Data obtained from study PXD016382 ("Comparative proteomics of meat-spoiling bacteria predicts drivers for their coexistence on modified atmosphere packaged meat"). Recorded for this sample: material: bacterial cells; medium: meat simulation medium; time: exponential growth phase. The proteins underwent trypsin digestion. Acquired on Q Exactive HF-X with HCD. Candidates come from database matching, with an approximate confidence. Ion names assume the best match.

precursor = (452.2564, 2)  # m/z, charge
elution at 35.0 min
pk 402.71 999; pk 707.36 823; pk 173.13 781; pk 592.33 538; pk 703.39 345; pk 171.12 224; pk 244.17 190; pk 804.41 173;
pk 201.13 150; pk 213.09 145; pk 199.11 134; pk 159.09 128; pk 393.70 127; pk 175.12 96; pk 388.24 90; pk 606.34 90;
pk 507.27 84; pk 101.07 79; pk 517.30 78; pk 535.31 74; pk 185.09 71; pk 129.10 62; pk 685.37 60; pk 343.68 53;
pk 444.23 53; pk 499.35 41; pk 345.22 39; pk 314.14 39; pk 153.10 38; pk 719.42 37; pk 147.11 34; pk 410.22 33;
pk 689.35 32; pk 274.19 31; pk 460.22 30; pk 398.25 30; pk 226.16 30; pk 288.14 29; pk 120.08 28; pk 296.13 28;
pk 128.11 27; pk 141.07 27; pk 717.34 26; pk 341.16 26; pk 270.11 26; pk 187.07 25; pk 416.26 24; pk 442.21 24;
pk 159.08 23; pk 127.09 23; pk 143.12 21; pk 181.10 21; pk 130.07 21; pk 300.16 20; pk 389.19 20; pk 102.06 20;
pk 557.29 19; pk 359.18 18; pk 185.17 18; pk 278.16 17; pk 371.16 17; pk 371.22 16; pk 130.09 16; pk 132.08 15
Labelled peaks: 147.11 is y1 +K | 244.17 is y2 +P | 345.22 is y3 +T | 416.26 is y4 +A | 517.30 is y5 +T | 703.39 is y6 +W | 201.13 is b2 +TV | 129.10 is y1-18 | 130.09 is y1-17 | 226.16 is y2-18 | 398.25 is y4-18 | 685.37 is y6-18 | 343.68 is y6-17^2 | 173.13 is a2 | 341.16 is int. WTA-18 | 359.18 is int. WTA | 460.22 is int. WTAT | 159.09 is immonium W
Suggested sequence: TVWTATPK (high)
Mods: none
Calculated mass: 902.4862 Da
Intensity explained: 31%
Backbone bonds with an ion: 6 of 7
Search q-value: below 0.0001